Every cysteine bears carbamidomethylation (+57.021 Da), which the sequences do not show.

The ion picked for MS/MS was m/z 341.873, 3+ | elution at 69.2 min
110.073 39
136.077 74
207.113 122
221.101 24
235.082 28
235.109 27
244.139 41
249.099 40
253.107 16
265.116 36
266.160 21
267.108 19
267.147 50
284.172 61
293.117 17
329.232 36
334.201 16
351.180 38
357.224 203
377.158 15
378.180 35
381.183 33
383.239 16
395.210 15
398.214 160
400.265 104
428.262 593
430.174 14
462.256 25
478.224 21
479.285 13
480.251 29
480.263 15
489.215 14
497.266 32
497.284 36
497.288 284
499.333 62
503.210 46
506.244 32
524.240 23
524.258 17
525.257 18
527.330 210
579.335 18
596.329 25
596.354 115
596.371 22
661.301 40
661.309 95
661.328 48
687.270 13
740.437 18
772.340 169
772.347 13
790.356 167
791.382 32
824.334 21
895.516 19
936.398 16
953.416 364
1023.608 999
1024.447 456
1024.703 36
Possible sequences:
1. RSLAVVNHK - very high
Mods: none; Molecular formula: C44H78N16O12; Theoretical neutral mass: 1022.5985 Da; Matched intensity: 52%; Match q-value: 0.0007; From protein: Fumarate hydratase class II (fumC, O25883); Residues: 52-60; Order taken from the database: R1-S2, H8-K9
Interpreted peaks: p+ (1023.608); b4+ (428.262); b5+ (527.330); b3+ (357.224); y3+ (398.214); y5+ (596.354); a4+ (400.265); a5+ (499.333); y2+ (284.172); y2-NH3+ (267.147); b2+ (244.139); imm(H) (110.073); internal VNH (351.180); a3+ (329.232); y4+ (497.284); y3-NH3+ (381.183); y4-NH3+ (480.251); y2-H2O+ (266.160); b7+ (740.437); y6++ (334.201)

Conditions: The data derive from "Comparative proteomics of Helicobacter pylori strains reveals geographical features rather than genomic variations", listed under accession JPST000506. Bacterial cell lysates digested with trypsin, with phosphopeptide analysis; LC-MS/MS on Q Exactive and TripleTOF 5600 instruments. Sample conditions: organism: Helicobacter pylori. Cleavage enzyme: trypsin.